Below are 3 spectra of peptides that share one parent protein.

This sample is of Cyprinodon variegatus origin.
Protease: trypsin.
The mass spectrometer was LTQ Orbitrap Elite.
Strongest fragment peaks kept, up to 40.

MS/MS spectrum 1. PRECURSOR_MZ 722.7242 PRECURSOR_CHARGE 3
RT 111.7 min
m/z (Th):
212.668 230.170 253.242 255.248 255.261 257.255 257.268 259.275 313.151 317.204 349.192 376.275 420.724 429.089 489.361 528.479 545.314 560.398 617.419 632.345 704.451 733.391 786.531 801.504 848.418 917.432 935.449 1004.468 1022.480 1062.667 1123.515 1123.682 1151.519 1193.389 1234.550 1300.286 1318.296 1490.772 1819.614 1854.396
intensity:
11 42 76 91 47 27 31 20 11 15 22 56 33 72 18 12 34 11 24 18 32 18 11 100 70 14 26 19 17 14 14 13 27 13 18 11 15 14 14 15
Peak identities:
- cleaved tag, 230.17
- internal PSGA, 313.15
- b1, 317.20
- y1, 376.28
- y2, 489.36
- b3, 545.31
- y3, 560.40
- y4, 617.42
- b4, 632.35
- y5, 704.45
- b5, 733.39
- y6, 801.50
- b6, 848.42
- b7, 935.45
- b8-18, 1004.47
- b8, 1022.48
- b9, 1151.52
Possible identities:
#1 [+229.1629]-SLDSTDSSETIPSGALK[+229.1629] - 99%

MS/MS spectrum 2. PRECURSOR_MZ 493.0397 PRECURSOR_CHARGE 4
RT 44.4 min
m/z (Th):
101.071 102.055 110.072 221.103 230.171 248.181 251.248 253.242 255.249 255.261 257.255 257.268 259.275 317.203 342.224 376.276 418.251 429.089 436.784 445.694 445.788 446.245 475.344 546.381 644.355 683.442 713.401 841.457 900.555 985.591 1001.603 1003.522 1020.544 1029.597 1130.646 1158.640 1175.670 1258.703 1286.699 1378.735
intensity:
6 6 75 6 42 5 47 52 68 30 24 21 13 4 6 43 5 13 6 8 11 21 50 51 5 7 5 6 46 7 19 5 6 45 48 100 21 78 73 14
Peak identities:
- immonium Q, 101.07
- immonium E, 102.06
- immonium H, 110.07
- cleaved tag, 230.17
- b1, 317.20
- y4(2+), 342.22
- y1, 376.28
- a2, 418.25
- b2, 446.25
- y2, 475.34
- y3, 546.38
- y4, 683.44
- internal EPK[+229.1629]E, 713.40
- internal PK[+229.1629]EEQ, 841.46
- b4, 900.56
- a5, 1001.60
- b5, 1029.60
- a6, 1130.65
- b6, 1158.64
- a7, 1258.70
- b7, 1286.70
Possible identities:
#1 [+229.1629]-SEPK[+229.1629]EEQHAVK[+229.1629] - 99%

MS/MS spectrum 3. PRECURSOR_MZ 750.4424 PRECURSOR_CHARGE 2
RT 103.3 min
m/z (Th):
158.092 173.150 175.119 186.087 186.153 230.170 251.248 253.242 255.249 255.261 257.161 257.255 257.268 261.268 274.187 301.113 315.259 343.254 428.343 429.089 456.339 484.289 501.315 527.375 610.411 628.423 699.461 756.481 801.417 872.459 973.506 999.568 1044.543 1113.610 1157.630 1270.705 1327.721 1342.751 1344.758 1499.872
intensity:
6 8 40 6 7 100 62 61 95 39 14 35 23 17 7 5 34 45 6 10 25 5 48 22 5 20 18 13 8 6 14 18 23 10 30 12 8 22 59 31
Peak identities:
- y1-17, 158.09
- y1, 175.12
- internal GQ, 186.09
- cleaved tag, 230.17
- y2-17, 257.16
- y2, 274.19
- internal GQD, 301.11
- a1, 315.26
- b1, 343.25
- a2, 428.34
- b2, 456.34
- y4-17, 484.29
- y4, 501.32
- b3, 527.38
- b4-18, 610.41
- b4, 628.42
- b5, 699.46
- b6, 756.48
- y7, 801.42
- y8, 872.46
- y9, 973.51
- b8, 999.57
- y10, 1044.54
- b9, 1113.61
- y11, 1157.63
- precursor, 1499.87
Possible identities:
#1 [+229.1629]-LLATAGQDNIVR - 99%

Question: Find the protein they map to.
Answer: WD repeat-containing protein 44 (A0A3Q2CWM7).

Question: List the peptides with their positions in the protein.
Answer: SEPKEEQHAVK (95-105), LLATAGQDNIVR (522-533), SLDSTDSSETIPSGALK (869-885).

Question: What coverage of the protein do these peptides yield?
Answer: Coverage by residue: 40 of 910 (4%).